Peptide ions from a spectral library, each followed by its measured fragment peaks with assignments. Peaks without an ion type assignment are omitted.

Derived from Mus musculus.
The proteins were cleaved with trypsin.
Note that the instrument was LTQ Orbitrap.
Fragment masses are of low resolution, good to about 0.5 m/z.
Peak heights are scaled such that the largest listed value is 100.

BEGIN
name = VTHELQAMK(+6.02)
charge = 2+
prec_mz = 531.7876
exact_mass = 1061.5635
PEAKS
m_z=320.23, int=3, ion=b3-H2O
m_z=431.89, int=100, ion=y7²⁺
m_z=482.54, int=25, ion=y8²⁺
m_z=522.79, int=67, ion=precursor-H2O²⁺
m_z=580.28, int=2, ion=b5
m_z=596.35, int=6, ion=y5
m_z=597.43, int=1, ion=y5 M+1
m_z=725.42, int=14, ion=y6
m_z=726.35, int=3, ion=y6 M+1
m_z=779.47, int=3, ion=b7
m_z=862.47, int=9, ion=y7
m_z=863.51, int=2, ion=y7 M+1
m_z=910.47, int=4, ion=b8
m_z=911.52, int=2, ion=b8 M+1
END
Certainty: confident, 99%

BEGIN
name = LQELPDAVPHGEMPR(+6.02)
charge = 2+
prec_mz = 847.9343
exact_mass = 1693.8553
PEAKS
m_z=371.31, int=6, ion=b3
m_z=484.28, int=6, ion=b4
m_z=595.45, int=6, ion=y5
m_z=811.66, int=11, ion=y7-H2O
m_z=829.55, int=100, ion=y7
m_z=830.55, int=34, ion=y7 M+1
m_z=838.47, int=38, ion=precursor-H2O²⁺
m_z=866.53, int=10, ion=b8
m_z=928.47, int=8, ion=y8
m_z=999.66, int=7, ion=y9
m_z=1100.76, int=4, ion=b10
m_z=1211.77, int=53, ion=y11
m_z=1286.63, int=3, ion=b12
m_z=1417.65, int=3, ion=b13
END
Certainty: confident, 99%

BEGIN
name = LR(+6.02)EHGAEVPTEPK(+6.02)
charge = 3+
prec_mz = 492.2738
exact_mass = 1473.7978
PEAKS
m_z=250.31, int=15, ion=y2
m_z=289.31, int=11, ion=y5²⁺
m_z=300.32, int=11, ion=b5²⁺ or b8³⁺
m_z=335.75, int=20, ion=b6²⁺
m_z=387.40, int=22, ion=b3-H2O
m_z=400.39, int=71, ion=b7²⁺
m_z=449.90, int=100, ion=b8²⁺
m_z=480.41, int=18, ion=y4
m_z=542.36, int=12, ion=b4
m_z=559.41, int=5, ion=y5-H2O
m_z=577.35, int=64, ion=y5
m_z=578.37, int=12, ion=y5 M+1
m_z=599.59, int=11, ion=b5
m_z=604.34, int=13, ion=b11-H2O²⁺
m_z=613.52, int=48, ion=b11²⁺
m_z=670.49, int=3, ion=b6
m_z=676.40, int=10, ion=y6
m_z=799.62, int=9, ion=b7
m_z=805.44, int=8, ion=y7
m_z=898.50, int=17, ion=b8
END
Certainty: confident, 99%

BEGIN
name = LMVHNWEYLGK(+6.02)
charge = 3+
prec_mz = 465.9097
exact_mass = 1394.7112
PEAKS
m_z=217.21, int=7, ion=a2
m_z=245.07, int=5, ion=b2
m_z=456.08, int=8, ion=b7²⁺
m_z=486.45, int=5, ion=y4
m_z=527.03, int=6, ion=y8²⁺
m_z=576.49, int=100, ion=y9²⁺
m_z=615.36, int=3, ion=y5
m_z=642.01, int=30, ion=y10²⁺
m_z=915.62, int=2, ion=y7
m_z=916.60, int=2, ion=y7 M+1
END
Certainty: confident, 99%

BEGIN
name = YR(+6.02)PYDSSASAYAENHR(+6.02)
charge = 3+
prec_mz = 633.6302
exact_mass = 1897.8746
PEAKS
m_z=316.67, int=10, ion=y5²⁺
m_z=318.18, int=8, ion=y2
m_z=326.21, int=12, ion=b2
m_z=398.32, int=29, ion=y6²⁺
m_z=432.32, int=38, ion=y3
m_z=433.35, int=9, ion=y3 M+1
m_z=464.73, int=15, ion=b8-H2O²⁺
m_z=473.75, int=9, ion=b8²⁺
m_z=477.19, int=18, ion=y8²⁺
m_z=508.24, int=16, ion=b9-H2O²⁺
m_z=517.24, int=18, ion=b9²⁺
m_z=543.77, int=43, ion=b10-H2O²⁺
m_z=553.00, int=21, ion=b10²⁺
m_z=561.36, int=58, ion=y4
m_z=562.48, int=11, ion=y4 M+1
m_z=599.98, int=30, ion=y11²⁺
m_z=669.86, int=11, ion=b12²⁺
m_z=701.35, int=27, ion=b5
m_z=702.36, int=8, ion=b5 M+1
m_z=734.49, int=12, ion=b13²⁺
m_z=778.37, int=10, ion=y6-NH3 or y14-H2O²⁺
m_z=787.32, int=49, ion=y14²⁺
m_z=795.41, int=100, ion=y6
m_z=796.45, int=30, ion=y6 M+1
m_z=857.48, int=8, ion=b7-H2O
m_z=860.08, int=26, ion=b15²⁺
m_z=866.49, int=25, ion=y7
m_z=867.57, int=9, ion=y7 M+1
m_z=875.49, int=10, ion=b7
m_z=946.41, int=24, ion=b8
m_z=947.51, int=9, ion=b8 M+1
m_z=953.46, int=26, ion=y8
m_z=954.46, int=8, ion=y8 M+1
m_z=1015.49, int=11, ion=b9-H2O
m_z=1104.51, int=43, ion=b10
m_z=1105.54, int=15, ion=b10 M+1
m_z=1267.53, int=8, ion=b11
END
Certainty: confident, 99%

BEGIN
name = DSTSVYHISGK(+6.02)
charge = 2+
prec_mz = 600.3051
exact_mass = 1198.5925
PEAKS
m_z=373.11, int=13, ion=b4-H2O
m_z=448.73, int=13, ion=y8²⁺
m_z=472.13, int=14, ion=b5-H2O
m_z=490.11, int=45, ion=b5
m_z=499.47, int=25, ion=y9²⁺
m_z=542.78, int=53, ion=y10²⁺
m_z=547.29, int=24, ion=y5
m_z=591.27, int=100, ion=precursor-H2O²⁺
m_z=653.28, int=15, ion=b6
m_z=710.38, int=91, ion=y6
m_z=790.17, int=14, ion=b7
m_z=809.33, int=16, ion=y7
m_z=896.45, int=26, ion=y8
m_z=903.36, int=26, ion=b8
END
Certainty: confident, 99%